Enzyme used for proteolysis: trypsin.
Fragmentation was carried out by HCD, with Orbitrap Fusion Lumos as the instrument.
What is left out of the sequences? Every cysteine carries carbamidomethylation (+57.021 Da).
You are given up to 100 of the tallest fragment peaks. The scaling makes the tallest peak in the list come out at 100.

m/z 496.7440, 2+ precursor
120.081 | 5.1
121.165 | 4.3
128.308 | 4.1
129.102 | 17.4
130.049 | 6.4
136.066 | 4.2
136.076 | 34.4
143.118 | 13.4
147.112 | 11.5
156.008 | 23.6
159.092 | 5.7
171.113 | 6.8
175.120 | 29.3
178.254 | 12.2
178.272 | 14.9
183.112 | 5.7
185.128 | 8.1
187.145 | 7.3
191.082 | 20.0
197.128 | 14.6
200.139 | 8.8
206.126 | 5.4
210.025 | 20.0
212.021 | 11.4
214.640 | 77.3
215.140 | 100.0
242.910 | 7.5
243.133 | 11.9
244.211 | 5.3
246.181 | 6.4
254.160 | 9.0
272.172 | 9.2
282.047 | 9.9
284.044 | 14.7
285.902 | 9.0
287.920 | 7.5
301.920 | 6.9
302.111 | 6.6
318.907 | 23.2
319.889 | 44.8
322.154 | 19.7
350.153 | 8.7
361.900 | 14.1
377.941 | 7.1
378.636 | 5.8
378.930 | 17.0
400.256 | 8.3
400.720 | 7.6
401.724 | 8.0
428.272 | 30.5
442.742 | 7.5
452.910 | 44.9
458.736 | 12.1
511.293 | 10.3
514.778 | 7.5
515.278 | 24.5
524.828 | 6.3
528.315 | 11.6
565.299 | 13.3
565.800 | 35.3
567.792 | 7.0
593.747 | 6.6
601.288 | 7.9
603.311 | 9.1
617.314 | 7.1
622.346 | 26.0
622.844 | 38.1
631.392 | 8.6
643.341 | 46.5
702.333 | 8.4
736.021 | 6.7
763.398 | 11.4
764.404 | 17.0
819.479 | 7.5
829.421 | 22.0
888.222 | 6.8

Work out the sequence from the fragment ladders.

Taking the precursor at m/z 496.7440 with its charge of 2+, we get a neutral mass of 991.473 Da.

y ladder, read from the C-terminal end, beginning with water plus a proton (19.018):
y1 147.112: +128.094 = K
y2 246.181: +99.069 = V
y4 400.256: +154.075 = perhaps G + P (order unknown)
y5 528.315: +128.059 = Q
y6 643.341: +115.026 = D
y7 829.421: +186.080 = W
Last y -> MH+ (whole peptide): 163.06 = Y

Putting the steps together: YWDQ[154.075 Da]VK. This is not a full sequence.

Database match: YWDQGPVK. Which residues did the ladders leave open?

- GP: calculated 154.074, observed 154.075
Peptide mass: 991.476 Da (calculated).

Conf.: very strong
Peaks accounted for: y1-H2O at 129.102; Y immonium at 136.076; y1 at 147.112; W immonium at 159.092; y2 at 246.181; a2 at 322.154; b2 at 350.153; y4 at 400.256; y5 at 528.315; y6 at 643.341; y7 at 829.421